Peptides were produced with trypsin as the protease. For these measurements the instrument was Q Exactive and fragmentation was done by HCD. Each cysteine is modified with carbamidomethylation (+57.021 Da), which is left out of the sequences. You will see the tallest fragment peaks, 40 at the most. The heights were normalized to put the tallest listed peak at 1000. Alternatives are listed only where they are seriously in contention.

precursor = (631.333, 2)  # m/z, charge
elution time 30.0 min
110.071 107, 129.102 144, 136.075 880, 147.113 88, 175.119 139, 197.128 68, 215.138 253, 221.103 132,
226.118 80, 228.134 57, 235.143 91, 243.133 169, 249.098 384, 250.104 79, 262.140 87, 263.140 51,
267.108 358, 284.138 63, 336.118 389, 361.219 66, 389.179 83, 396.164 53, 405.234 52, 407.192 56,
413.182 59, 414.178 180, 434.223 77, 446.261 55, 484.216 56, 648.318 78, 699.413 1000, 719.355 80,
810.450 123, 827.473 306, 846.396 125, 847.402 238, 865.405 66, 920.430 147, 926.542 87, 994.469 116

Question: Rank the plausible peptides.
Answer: GDYVQPQLSVR [high, 99%]

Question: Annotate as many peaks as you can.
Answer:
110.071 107 [none], 129.102 144 [none], 136.075 880 [imm. Y], 147.113 88 [none], 175.119 139 [y1], 197.128 68 [none], 215.138 253 [none], 221.103 132 [none],
226.118 80 [internal QP], 228.134 57 [internal VQ], 235.143 91 [internal YV-CO], 243.133 169 [none], 249.098 384 [none], 250.104 79 [none], 262.140 87 [none], 263.140 51 [internal YV],
267.108 358 [none], 284.138 63 [none], 336.118 389 [b3], 361.219 66 [y3], 389.179 83 [none], 396.164 53 [none], 405.234 52 [y7-H2O^2], 407.192 56 [none],
413.182 59 [none], 414.178 180 [none], 434.223 77 [none], 446.261 55 [none], 484.216 56 [none], 648.318 78 [none], 699.413 1000 [y6], 719.355 80 [none],
810.450 123 [y7-NH3], 827.473 306 [y7], 846.396 125 [none], 847.402 238 [none], 865.405 66 [none], 920.430 147 [none], 926.542 87 [y8], 994.469 116 [none]

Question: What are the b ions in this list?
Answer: b3.

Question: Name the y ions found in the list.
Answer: y1, y3, y6, y7 and y8.

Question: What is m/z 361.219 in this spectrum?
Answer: The peak at m/z 361.219 is y3: the last 3 residues (SVR), charge 1+.